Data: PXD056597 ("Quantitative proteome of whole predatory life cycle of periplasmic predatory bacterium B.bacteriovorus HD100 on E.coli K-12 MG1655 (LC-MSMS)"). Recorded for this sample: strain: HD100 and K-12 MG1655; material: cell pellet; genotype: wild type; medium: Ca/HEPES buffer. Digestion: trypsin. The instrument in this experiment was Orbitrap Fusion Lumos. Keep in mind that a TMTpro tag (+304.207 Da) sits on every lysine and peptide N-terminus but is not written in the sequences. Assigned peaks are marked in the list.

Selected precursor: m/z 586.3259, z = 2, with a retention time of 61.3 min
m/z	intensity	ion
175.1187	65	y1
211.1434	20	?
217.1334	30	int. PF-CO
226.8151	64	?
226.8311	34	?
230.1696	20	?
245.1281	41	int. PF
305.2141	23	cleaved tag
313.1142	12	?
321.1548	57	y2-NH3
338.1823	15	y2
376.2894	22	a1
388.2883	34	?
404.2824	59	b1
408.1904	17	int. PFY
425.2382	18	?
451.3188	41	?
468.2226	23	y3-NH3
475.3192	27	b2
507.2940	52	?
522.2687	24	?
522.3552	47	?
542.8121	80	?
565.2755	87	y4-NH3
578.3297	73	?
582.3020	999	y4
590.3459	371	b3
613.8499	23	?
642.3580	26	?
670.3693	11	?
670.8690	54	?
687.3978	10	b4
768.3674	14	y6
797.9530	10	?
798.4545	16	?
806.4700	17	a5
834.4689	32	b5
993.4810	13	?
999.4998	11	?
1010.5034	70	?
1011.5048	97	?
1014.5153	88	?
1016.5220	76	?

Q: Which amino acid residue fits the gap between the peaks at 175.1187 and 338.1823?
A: The residue matching the gap of 163.0636 is tyrosine (Y), residue mass 163.0633.

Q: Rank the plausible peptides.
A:
- VADPFYR: secure, 99%